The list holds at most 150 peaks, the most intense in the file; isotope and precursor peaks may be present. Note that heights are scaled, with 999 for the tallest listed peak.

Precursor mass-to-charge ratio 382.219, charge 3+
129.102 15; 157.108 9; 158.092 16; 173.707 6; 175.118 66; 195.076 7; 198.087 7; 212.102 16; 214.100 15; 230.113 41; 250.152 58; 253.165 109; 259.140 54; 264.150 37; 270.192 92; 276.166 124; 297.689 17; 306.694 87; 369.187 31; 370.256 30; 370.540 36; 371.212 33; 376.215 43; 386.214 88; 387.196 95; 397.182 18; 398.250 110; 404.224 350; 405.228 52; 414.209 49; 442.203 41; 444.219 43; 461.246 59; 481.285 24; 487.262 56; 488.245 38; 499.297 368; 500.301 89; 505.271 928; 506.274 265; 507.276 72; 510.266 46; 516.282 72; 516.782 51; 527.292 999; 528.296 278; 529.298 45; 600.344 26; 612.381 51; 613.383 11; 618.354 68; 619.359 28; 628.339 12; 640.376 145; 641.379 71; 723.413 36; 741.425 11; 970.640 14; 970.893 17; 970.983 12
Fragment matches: {"157.11": "y1-H2O", "158.09": "y1-NH3", "175.12": "y1", "212.10": "TQ-H2O internal", "230.11": "TQ internal", "253.17": "b2-NH3", "259.14": "y2-NH3", "264.15": "b4++", "270.19": "b2", "276.17": "y2", "370.26": "a3", "371.21": "b6++", "376.22": "p-H2O+++", "386.21": "y3-H2O", "387.20": "y3-NH3", "398.25": "b3", "404.22": "y3", "405.23": "y3 iso1", "414.21": "RQE internal", "487.26": "y4-H2O", "488.25": "y4-NH3", "499.30": "a4", "500.30": "a4 iso1", "505.27": "y4", "506.27": "y4 iso1", "507.28": "y4 iso2", "510.27": "b4-NH3", "516.28": "y8++", "516.78": "y8++ iso1", "527.29": "b4", "528.30": "b4 iso1", "529.30": "b4 iso2", "600.34": "y5-H2O", "612.38": "a5", "613.38": "a5 iso1", "618.35": "y5", "619.36": "y5 iso1", "640.38": "b5", "641.38": "b5 iso1", "723.41": "b6-H2O", "741.43": "b6"}
Leading candidate: IRQEITQTR 99%
Monoisotopic mass: 1143.6360 Da
Share of listed intensity explained: 91%
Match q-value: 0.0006
Precursor neutral mass: 1143.635 Da

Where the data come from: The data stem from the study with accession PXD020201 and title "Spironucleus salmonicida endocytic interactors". organism=Spironucleus salmonicida. Sample conditions: extract: native anti-HA co-immunoprecipitation eluate. The protein sample was treated with trypsin for digestion. Spectra from Orbitrap Fusion Lumos.